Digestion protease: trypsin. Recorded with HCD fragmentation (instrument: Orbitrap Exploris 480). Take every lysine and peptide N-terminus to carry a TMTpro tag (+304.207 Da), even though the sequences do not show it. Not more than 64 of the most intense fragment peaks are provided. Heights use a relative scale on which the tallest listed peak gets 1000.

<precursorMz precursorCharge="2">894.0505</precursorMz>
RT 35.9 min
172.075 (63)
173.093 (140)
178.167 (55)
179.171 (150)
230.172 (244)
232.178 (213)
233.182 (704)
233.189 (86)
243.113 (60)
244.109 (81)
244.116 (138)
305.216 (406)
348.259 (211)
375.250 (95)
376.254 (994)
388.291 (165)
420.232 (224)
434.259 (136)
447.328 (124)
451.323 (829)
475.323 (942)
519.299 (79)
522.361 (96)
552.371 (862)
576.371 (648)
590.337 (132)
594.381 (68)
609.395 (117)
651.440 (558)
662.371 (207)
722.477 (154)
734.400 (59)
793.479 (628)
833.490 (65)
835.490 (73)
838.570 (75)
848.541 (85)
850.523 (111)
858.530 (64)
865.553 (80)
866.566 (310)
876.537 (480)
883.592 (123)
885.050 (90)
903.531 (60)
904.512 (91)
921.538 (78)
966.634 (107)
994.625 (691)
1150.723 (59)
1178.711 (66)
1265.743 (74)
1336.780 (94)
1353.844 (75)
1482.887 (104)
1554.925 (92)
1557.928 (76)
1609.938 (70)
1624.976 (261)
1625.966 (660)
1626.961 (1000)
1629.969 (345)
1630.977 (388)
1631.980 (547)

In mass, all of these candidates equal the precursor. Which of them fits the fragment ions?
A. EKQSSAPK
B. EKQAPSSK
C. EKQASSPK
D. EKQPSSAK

Option D. Matched b and y fragment ions: 8 for A, 8 for B, 8 for C and 12 for D.

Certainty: 99%
Ion assignments:
y1 451.32
b3 994.63
y5 793.48
whole tag 305.22
b2 866.57
b1 434.26
y3 609.40
a3 966.63
y2 522.36
b7 1336.78
y6-NH3 904.51
p-H2O²⁺ 885.05
y6 921.54
a2 838.57
y7 1353.84
b6 1265.74
b5 1178.71
y6-H2O 903.53
a5 1150.72